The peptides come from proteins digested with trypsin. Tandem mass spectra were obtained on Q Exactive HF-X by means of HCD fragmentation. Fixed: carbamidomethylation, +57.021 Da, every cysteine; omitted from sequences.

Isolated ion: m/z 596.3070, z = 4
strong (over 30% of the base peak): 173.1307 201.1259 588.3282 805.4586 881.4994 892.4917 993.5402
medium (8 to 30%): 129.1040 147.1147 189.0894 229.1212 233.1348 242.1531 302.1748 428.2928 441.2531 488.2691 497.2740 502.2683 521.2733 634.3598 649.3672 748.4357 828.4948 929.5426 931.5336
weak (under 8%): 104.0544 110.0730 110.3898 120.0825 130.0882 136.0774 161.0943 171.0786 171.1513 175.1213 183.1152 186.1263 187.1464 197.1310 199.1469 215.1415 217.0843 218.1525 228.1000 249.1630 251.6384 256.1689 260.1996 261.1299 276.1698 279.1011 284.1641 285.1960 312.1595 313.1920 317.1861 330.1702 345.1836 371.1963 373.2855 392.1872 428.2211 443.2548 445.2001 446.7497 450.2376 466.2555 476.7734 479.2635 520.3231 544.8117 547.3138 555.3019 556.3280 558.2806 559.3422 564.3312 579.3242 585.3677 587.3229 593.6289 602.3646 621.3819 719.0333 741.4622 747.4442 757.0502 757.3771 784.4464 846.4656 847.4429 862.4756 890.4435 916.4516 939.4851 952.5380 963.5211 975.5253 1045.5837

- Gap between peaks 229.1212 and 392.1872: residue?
  The gap comes to 163.0660. The residue that fits is tyrosine (Y), residue mass 163.0633.

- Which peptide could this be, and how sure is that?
  1) IDYIVHQMAMAGLDQHMPLAK, high, 99%

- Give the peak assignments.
  104.05,immonium M
110.07,immonium H
129.10,y1-H2O
130.09,y1-NH3
136.08,immonium Y
147.11,y1
201.13,a2
218.15,y2
229.12,b2
392.19,b3
428.29,y4
555.30,y10++
593.63,y16+++
757.05,y20+++
757.38,y14++
939.49,y8
Probably mixed in: DLTDILASSTR [z=2] - y1 175.12, y2 276.17, b3 330.17, b4 445.20, y4 450.24, y5 521.27, b5 558.28, y6 634.36, y7 747.44, y8 862.48, y9 963.52